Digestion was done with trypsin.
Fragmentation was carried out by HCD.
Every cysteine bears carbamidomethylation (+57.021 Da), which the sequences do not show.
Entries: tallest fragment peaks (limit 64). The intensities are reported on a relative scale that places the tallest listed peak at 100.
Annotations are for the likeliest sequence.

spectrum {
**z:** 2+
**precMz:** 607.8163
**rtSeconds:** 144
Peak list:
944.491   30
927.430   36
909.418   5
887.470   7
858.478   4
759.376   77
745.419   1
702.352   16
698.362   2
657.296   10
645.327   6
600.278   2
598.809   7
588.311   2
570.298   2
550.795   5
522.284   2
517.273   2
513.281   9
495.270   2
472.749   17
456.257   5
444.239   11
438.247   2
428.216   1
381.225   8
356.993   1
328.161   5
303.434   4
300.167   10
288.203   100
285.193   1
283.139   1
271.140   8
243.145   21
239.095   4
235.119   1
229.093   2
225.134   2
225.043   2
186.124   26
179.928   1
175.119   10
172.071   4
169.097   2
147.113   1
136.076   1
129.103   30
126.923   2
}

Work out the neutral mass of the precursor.
Neutral mass: 1213.618 Da; formula: (m/z − 1.00728) × 2.

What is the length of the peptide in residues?
Residues: 15.

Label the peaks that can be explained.
y1 +R (175.12); y2 +I (288.20); y5 +GGD (517.27); y6 +A (588.31); y7 +G (645.33); y8 +G (702.35); y9 +G (759.38); y10 +K (887.47); y10++ (444.24); y11 +G (944.49); y11++ (472.75); y12++ +V (522.28); y13++ +G (550.80); b3 +GGG (172.07); b4 +V (271.14); b5 +G (328.16); b6 +K (456.26); b7 +G (513.28); b8 +G (570.30); b10 +GA (698.36); b13 +GGD (927.43); b6-H2O (438.25); b7-H2O (495.27); b13-H2O (909.42); a4 (243.15); a5 (300.17); prec-H2O++ (598.81); int. GK (186.12); int. VGK (285.19)

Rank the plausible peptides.
* GGGVGKGGGAGGDIR: 0.99

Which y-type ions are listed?
y1, y2, y5, y6, y7, y8, y9, y10, y11, y12 and y13.